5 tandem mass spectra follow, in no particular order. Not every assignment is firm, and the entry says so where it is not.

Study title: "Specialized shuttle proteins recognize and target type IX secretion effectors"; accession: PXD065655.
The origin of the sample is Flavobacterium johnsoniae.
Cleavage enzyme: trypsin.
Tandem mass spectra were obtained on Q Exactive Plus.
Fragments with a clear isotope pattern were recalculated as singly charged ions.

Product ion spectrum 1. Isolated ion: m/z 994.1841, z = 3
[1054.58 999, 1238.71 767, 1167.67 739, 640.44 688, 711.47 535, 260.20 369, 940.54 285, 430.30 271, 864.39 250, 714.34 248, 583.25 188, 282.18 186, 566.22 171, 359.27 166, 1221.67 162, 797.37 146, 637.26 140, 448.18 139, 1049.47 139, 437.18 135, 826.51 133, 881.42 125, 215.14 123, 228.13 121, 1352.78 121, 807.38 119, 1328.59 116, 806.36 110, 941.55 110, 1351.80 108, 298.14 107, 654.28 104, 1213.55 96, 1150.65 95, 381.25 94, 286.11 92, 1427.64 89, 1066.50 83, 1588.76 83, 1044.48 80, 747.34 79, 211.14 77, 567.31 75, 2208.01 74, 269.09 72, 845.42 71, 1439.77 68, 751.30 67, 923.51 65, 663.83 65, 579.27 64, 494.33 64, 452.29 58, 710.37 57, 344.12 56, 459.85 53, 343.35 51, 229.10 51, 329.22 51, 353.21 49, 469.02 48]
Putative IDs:
1) GNNPAEANINAFDVTTLAINNDAPIAVIK | 99%
Elemental formula: C130H210N36O44
Matched intensity: 81%
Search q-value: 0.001
Marked peaks: 260.20 [y2+]; 359.27 [y3+]; 430.30 [y4+]; 640.44 [y6+]; 711.47 [y7+]; 826.51 [y8+]; 940.54 [y9+]; 1054.58 [y10+]; 1167.67 [y11+]; 1238.71 [y12+]; 1351.80 [y13+]; 286.11 [b3+]; 583.25 [b6+]; 654.28 [b7+]; 881.42 [b9+]; 1066.50 [b11+]; 1213.55 [b12+]; 1328.59 [b13+]; 1427.64 [b14+]; 923.51 [y9-NH3+]; 1150.65 [y11-NH3+]; 1221.67 [y12-NH3+]; 269.09 [b3-NH3+]; 437.18 [b5-NH3+]; 566.22 [b6-NH3+]; 637.26 [b7-NH3+]; 751.30 [b8-NH3+]; 864.39 [b9-NH3+]; 1049.47 [b11-NH3+]; 211.14 [PI internal]; 215.14 [TL internal]; 228.13 [NI internal]; 282.18 [API internal]; 298.14 [PAE internal]; 344.12 [NND internal]; 381.25 [PIAV internal]; 448.18 [NAFD internal]; 494.33 [PIAVI internal]

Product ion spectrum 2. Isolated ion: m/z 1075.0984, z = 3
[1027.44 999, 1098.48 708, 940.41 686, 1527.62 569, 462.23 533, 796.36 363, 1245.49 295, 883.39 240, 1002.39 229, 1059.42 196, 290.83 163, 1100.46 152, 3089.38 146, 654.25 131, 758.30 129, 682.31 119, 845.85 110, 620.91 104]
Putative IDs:
1) GGSGGSHGGGSGFGGESGGSYGGGEEASGSGGGYGGGSGK | 90%
Elemental formula: C127H183N43O57
Matched intensity: 90%
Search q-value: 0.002
Marked peaks: 462.23 [y6+]; 682.31 [y8+]; 796.36 [y10+]; 883.39 [y11+]; 940.41 [y12+]; 1027.44 [y13+]; 1098.48 [y14+]; 1527.62 [y19+]; 845.85 [y20++]; 654.25 [b9+]; 1002.39 [b13+]; 1059.42 [b14+]; 1245.49 [b16+]; 758.30 [b20-H2O++]

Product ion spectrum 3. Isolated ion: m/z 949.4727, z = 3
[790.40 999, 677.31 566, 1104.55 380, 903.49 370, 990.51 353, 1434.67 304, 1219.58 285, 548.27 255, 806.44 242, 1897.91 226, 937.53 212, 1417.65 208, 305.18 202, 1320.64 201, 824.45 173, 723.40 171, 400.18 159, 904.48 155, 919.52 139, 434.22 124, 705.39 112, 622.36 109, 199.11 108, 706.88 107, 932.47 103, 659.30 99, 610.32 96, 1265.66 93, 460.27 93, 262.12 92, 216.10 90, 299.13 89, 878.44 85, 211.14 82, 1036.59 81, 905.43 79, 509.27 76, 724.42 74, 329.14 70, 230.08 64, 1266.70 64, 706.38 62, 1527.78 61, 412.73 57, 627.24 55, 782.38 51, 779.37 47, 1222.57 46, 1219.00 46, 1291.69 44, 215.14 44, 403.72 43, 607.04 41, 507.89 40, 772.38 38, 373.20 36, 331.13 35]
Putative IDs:
1) TPNSPIITIVDNFNTDNSIIENEGTK | 99%
Elemental formula: C122H196N32O46
Matched intensity: 82%
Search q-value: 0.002
Marked peaks: 305.18 [y3+]; 434.22 [y4+]; 548.27 [y5+]; 677.31 [y6+]; 790.40 [y7+]; 903.49 [y8+]; 990.51 [y9+]; 1104.55 [y10+]; 1219.58 [y11+]; 1320.64 [y12+]; 1434.67 [y13+]; 199.11 [b2+]; 400.18 [b4+]; 610.32 [b6+]; 723.40 [b7+]; 824.45 [b8+]; 937.53 [b9+]; 1036.59 [b10+]; 1265.66 [b12+]; 659.30 [y6-H2O+]; 772.38 [y7-H2O+]; 1417.65 [y13-NH3+]; 782.38 [y14-H2O++]; 705.39 [b7-H2O+]; 706.38 [b7-NH3+]; 806.44 [b8-H2O+]; 919.52 [b9-H2O+]; 211.14 [PI internal]; 215.14 [IT internal]; 216.10 [NT internal]; 230.08 [DN internal]; 262.12 [NF internal]; 299.13 [PNS internal]; 329.14 [VDN internal]; 331.13 [NTD internal]; 509.27 [PNSPI internal]; 622.36 [PNSPII internal]

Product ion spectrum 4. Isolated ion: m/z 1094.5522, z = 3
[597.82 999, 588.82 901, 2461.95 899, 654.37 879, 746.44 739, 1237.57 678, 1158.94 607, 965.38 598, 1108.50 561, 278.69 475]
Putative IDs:
1) KALAIDPQNATALLAIGDAYYGANNQNEAYK | 60%
Marked peaks: 1108.50 [y10+]; 597.82 [b12++]; 654.37 [b13++]; 746.44 [b15++]; 588.82 [b12-H2O++]

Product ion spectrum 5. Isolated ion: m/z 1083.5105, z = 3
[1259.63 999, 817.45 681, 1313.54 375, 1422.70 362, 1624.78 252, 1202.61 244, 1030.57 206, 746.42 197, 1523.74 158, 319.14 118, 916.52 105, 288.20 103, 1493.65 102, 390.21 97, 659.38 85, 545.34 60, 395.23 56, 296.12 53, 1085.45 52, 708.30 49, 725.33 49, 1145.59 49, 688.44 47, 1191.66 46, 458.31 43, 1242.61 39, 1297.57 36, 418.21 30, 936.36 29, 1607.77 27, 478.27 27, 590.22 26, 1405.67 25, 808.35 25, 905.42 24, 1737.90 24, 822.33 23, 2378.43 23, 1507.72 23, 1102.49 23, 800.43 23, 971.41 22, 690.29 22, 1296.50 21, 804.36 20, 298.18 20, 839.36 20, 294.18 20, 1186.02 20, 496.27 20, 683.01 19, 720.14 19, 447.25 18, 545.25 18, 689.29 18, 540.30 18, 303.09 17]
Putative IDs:
1) FGNVGSYNMDLDPTLTTYGGDNVASNSGILR | 99%
Elemental formula: C139H214N38O50S
Matched intensity: 84%
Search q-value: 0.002
Marked peaks: 288.20 [y2+]; 458.31 [y4+]; 545.34 [y5+]; 659.38 [y6+]; 746.42 [y7+]; 817.45 [y8+]; 916.52 [y9+]; 1030.57 [y10+]; 1145.59 [y11+]; 1202.61 [y12+]; 1259.63 [y13+]; 1422.70 [y14+]; 1523.74 [y15+]; 1624.78 [y16+]; 319.14 [b3+]; 418.21 [b4+]; 725.33 [b7+]; 839.36 [b8+]; 1313.54 [b12+]; 800.43 [y8-NH3+]; 1242.61 [y13-NH3+]; 1405.67 [y14-NH3+]; 1607.77 [y16-NH3+]; 708.30 [b7-NH3+]; 1493.65 [b14-H2O+]; 390.21 [a4+]